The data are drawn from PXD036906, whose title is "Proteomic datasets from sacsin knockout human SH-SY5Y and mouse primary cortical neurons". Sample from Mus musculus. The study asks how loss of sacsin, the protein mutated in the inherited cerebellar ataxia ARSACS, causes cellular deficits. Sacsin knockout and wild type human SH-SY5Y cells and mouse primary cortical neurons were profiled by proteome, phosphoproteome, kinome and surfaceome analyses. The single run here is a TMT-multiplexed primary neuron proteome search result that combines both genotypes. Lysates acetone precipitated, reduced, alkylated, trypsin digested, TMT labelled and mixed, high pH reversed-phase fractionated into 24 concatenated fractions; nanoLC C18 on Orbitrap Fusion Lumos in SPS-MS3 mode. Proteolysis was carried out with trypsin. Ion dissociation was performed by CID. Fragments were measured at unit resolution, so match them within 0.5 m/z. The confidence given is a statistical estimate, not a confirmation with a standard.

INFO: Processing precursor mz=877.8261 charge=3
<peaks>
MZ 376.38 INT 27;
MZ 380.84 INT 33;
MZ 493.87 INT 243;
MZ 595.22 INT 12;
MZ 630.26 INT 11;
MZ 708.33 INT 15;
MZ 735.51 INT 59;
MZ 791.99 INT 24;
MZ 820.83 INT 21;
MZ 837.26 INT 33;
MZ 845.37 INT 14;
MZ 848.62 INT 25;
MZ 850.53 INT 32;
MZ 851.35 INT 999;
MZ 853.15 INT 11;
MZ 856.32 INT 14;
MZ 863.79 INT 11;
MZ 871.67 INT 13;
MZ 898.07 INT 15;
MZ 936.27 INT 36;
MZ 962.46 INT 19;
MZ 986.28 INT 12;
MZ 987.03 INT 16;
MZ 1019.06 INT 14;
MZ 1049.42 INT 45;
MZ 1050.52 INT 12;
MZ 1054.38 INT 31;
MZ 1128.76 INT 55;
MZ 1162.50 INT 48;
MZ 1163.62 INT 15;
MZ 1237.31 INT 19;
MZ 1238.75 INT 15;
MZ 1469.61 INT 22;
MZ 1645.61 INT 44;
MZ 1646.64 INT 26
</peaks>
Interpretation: [TMT6plex]-DSYIEVLLPLGTDPELRDK[TMT6plex] (secure, 99%)
Modifications: a TMT 6/10/11-plex tag on the N-terminus and a TMT 6/10/11-plex tag on K19
Monoisotopic mass: 2630.4573 Da
Precursor mass error: -0.3 ppm
Share of listed intensity explained: 35%
Measured neutral mass: 2630.456 Da
Peak identities:
<peaks>
MZ 376.38 INT 27 y1;
MZ 380.84 INT 33 y4++;
MZ 493.87 INT 243 y6++;
MZ 595.22 INT 12 n/a;
MZ 630.26 INT 11 n/a;
MZ 708.33 INT 15 n/a;
MZ 735.51 INT 59 y11++;
MZ 791.99 INT 24 y12++;
MZ 820.83 INT 21 n/a;
MZ 837.26 INT 33 b5;
MZ 845.37 INT 14 n/a;
MZ 848.62 INT 25 y13++;
MZ 850.53 INT 32 n/a;
MZ 851.35 INT 999 n/a;
MZ 853.15 INT 11 n/a;
MZ 856.32 INT 14 n/a;
MZ 863.79 INT 11 n/a;
MZ 871.67 INT 13 n/a;
MZ 898.07 INT 15 n/a;
MZ 936.27 INT 36 n/a;
MZ 962.46 INT 19 n/a;
MZ 986.28 INT 12 n/a;
MZ 987.03 INT 16 n/a;
MZ 1019.06 INT 14 n/a;
MZ 1049.42 INT 45 b7;
MZ 1050.52 INT 12 b7 M+1;
MZ 1054.38 INT 31 n/a;
MZ 1128.76 INT 55 b18++;
MZ 1162.50 INT 48 b8;
MZ 1163.62 INT 15 b8 M+1;
MZ 1237.31 INT 19 n/a;
MZ 1238.75 INT 15 n/a;
MZ 1469.61 INT 22 y11;
MZ 1645.61 INT 44 b13;
MZ 1646.64 INT 26 b13 M+1
</peaks>